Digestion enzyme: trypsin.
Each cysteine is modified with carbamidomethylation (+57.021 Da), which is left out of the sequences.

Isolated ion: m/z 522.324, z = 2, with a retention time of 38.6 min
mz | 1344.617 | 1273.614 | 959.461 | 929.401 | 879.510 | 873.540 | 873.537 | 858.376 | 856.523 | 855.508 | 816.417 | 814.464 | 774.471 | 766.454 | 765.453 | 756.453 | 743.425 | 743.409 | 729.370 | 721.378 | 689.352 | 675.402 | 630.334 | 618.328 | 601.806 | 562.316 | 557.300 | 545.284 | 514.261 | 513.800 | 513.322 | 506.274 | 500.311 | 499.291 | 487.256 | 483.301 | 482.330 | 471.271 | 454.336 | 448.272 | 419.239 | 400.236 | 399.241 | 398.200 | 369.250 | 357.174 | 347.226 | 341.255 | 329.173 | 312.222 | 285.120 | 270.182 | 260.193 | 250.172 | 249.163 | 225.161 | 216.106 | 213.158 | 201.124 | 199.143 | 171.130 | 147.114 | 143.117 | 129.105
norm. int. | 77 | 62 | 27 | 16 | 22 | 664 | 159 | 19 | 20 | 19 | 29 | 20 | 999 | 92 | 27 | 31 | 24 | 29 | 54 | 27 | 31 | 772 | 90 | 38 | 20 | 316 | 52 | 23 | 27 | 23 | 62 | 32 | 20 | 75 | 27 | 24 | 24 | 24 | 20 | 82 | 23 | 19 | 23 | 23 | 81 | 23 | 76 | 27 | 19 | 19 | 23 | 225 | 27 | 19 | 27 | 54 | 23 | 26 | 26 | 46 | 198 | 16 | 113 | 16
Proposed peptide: GIVVLNTSLK
Confidence: secure, 99%
Elemental formula: C47H86N12O14; Matched intensity: 72%; Cleavages seen: 8 of 9
Peak assignments:
| m/z | ion |
|---|---|
| 129.11 | y1-H2O |
| 143.12 | a2 |
| 147.11 | y1 |
| 199.14 | internal VV |
| 201.12 | internal SL |
| 213.16 | internal IV |
| 260.19 | y2 |
| 270.18 | b3 |
| 312.22 | internal IVV |
| 341.26 | a4 |
| 347.23 | y3 |
| 369.25 | b4 |
| 448.27 | y4 |
| 454.34 | a5 |
| 482.33 | b5 |
| 513.32 | prec-H2O++ |
| 513.80 | prec-NH3++ |
| 545.28 | y5-NH3 |
| 562.32 | y5 |
| 675.40 | y6 |
| 756.45 | y7-H2O |
| 766.45 | b8-H2O |
| 774.47 | y7 |
| 855.51 | y8-H2O |
| 856.52 | y8-NH3 |
| 873.54 | y8 |
| 879.51 | b9-H2O |
Likely also present: RAATVMLAAGWTHSSPAGFR, charge 4, m/z 522.52; its peaks: b4 400.24, b5 499.29, b6 630.33, b7 743.43, b8 814.46, y9 959.46, y12 1273.61